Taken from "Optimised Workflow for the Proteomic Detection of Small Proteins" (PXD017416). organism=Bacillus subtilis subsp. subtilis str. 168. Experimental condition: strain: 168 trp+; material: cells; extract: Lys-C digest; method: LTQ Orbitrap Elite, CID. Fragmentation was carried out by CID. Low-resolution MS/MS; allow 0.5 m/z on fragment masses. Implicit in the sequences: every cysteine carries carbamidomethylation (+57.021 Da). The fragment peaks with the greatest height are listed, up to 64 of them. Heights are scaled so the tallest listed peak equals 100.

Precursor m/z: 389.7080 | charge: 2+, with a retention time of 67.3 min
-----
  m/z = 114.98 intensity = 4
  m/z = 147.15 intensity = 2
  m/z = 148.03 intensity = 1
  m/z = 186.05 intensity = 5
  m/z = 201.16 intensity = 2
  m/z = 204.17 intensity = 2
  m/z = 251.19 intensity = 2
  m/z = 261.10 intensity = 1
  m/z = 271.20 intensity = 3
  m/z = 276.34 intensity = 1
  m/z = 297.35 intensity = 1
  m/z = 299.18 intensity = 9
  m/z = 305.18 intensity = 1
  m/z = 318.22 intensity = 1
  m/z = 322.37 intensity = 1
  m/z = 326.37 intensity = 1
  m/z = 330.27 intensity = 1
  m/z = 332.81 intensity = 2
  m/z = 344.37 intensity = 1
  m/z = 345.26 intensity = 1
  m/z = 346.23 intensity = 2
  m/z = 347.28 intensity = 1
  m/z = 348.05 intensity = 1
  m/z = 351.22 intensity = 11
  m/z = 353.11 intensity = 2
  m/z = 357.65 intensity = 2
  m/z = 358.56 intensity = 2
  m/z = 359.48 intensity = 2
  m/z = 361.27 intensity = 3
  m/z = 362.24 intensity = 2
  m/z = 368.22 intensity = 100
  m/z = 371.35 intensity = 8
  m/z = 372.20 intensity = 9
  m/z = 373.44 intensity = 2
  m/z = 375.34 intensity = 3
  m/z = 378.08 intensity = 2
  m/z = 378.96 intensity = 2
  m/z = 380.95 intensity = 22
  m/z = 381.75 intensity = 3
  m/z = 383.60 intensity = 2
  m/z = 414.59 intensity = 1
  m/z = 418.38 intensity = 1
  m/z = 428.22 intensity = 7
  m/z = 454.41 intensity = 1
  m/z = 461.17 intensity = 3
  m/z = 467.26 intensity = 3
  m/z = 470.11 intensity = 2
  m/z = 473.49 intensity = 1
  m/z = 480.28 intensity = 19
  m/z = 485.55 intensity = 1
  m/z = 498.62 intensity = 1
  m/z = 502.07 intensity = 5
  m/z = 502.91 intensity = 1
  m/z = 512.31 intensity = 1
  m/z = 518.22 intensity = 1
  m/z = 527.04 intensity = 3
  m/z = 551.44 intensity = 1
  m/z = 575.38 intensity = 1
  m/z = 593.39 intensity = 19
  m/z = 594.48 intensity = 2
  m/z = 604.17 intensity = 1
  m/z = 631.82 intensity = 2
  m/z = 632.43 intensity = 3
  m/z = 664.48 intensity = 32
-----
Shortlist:
1) [+43.0058]-AAIEGFK [85%]
Error: -0.8 ppm | Intensity explained: 41% | Backbone bonds with an ion: 5 of 6 | Source protein: ATP synthase subunit alpha (atpA, P37808) | Organism: Bacillus subtilis | Observed mass: 777.401 Da | Order taken from the database: G5-F6
Annotated peaks:
-----
  m/z = 114.98 intensity = 4 assignment = b1+
  m/z = 147.15 intensity = 2 assignment = n/a
  m/z = 148.03 intensity = 1 assignment = n/a
  m/z = 186.05 intensity = 5 assignment = b2+
  m/z = 201.16 intensity = 2 assignment = n/a
  m/z = 204.17 intensity = 2 assignment = n/a
  m/z = 251.19 intensity = 2 assignment = n/a
  m/z = 261.10 intensity = 1 assignment = n/a
  m/z = 271.20 intensity = 3 assignment = a3+
  m/z = 276.34 intensity = 1 assignment = n/a
  m/z = 297.35 intensity = 1 assignment = n/a
  m/z = 299.18 intensity = 9 assignment = b3+
  m/z = 305.18 intensity = 1 assignment = n/a
  m/z = 318.22 intensity = 1 assignment = n/a
  m/z = 322.37 intensity = 1 assignment = n/a
  m/z = 326.37 intensity = 1 assignment = n/a
  m/z = 330.27 intensity = 1 assignment = n/a
  m/z = 332.81 intensity = 2 assignment = n/a
  m/z = 344.37 intensity = 1 assignment = n/a
  m/z = 345.26 intensity = 1 assignment = n/a
  m/z = 346.23 intensity = 2 assignment = n/a
  m/z = 347.28 intensity = 1 assignment = n/a
  m/z = 348.05 intensity = 1 assignment = n/a
  m/z = 351.22 intensity = 11 assignment = y3+
  m/z = 353.11 intensity = 2 assignment = n/a
  m/z = 357.65 intensity = 2 assignment = n/a
  m/z = 358.56 intensity = 2 assignment = n/a
  m/z = 359.48 intensity = 2 assignment = n/a
  m/z = 361.27 intensity = 3 assignment = n/a
  m/z = 362.24 intensity = 2 assignment = n/a
  m/z = 368.22 intensity = 100 assignment = n/a
  m/z = 371.35 intensity = 8 assignment = n/a
  m/z = 372.20 intensity = 9 assignment = n/a
  m/z = 373.44 intensity = 2 assignment = n/a
  m/z = 375.34 intensity = 3 assignment = n/a
  m/z = 378.08 intensity = 2 assignment = n/a
  m/z = 378.96 intensity = 2 assignment = n/a
  m/z = 380.95 intensity = 22 assignment = precursor-H2O++
  m/z = 381.75 intensity = 3 assignment = n/a
  m/z = 383.60 intensity = 2 assignment = n/a
  m/z = 414.59 intensity = 1 assignment = n/a
  m/z = 418.38 intensity = 1 assignment = n/a
  m/z = 428.22 intensity = 7 assignment = b4+
  m/z = 454.41 intensity = 1 assignment = n/a
  m/z = 461.17 intensity = 3 assignment = n/a
  m/z = 467.26 intensity = 3 assignment = b5-H2O+
  m/z = 470.11 intensity = 2 assignment = n/a
  m/z = 473.49 intensity = 1 assignment = n/a
  m/z = 480.28 intensity = 19 assignment = y4+
  m/z = 485.55 intensity = 1 assignment = n/a
  m/z = 498.62 intensity = 1 assignment = n/a
  m/z = 502.07 intensity = 5 assignment = n/a
  m/z = 502.91 intensity = 1 assignment = n/a
  m/z = 512.31 intensity = 1 assignment = n/a
  m/z = 518.22 intensity = 1 assignment = n/a
  m/z = 527.04 intensity = 3 assignment = n/a
  m/z = 551.44 intensity = 1 assignment = n/a
  m/z = 575.38 intensity = 1 assignment = n/a
  m/z = 593.39 intensity = 19 assignment = y5+
  m/z = 594.48 intensity = 2 assignment = y5+ M+1
  m/z = 604.17 intensity = 1 assignment = n/a
  m/z = 631.82 intensity = 2 assignment = n/a
  m/z = 632.43 intensity = 3 assignment = b6+
  m/z = 664.48 intensity = 32 assignment = y6+
-----